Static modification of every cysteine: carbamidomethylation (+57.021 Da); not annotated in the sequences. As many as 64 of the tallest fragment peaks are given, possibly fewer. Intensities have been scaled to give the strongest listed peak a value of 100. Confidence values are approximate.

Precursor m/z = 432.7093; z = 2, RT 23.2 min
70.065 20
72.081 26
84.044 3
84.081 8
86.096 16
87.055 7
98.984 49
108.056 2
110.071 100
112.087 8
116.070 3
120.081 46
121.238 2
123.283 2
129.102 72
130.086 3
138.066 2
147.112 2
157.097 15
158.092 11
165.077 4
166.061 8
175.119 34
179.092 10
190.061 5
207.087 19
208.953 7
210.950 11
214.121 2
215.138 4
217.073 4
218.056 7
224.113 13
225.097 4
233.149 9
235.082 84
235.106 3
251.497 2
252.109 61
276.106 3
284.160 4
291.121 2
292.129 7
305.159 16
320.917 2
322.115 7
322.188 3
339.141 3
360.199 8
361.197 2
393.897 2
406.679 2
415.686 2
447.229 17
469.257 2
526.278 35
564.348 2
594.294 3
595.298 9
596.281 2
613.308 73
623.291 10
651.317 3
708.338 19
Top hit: NHSGFFR, probability 0.99
PTMs: none | Formula: C39H53N13O10 | Share of listed intensity explained: 59% | Precursor neutral mass: 863.404 Da
Peak annotations: 87.055 [a1], 110.071 [H immonium], 112.087 [R-NH3 immonium], 120.081 [F immonium], 158.092 [y1-NH3], 175.119 [y1], 207.087 [int HS-H2O], 224.113 [a2], 225.097 [int HS], 235.082 [b2-NH3], 252.109 [b2], 292.129 [int SGF], 305.159 [y2-NH3], 322.115 [b3-NH3], 322.188 [y2], 339.141 [b3], 469.257 [y3], 526.278 [y4], 595.298 [y5-H2O], 596.281 [y5-NH3], 613.308 [y5]
Probable second peptide in the scan: GVGGFSGAGR, charge 2, m/z 432.72; its peaks: 157.097 [b2], 214.121 [b3], 360.199 [y4], 447.229 [y5], 651.317 [y7], 708.338 [y8]

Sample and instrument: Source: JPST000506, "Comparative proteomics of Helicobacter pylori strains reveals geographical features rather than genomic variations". The sample: organism: Helicobacter pylori. The proteins had been digested by trypsin.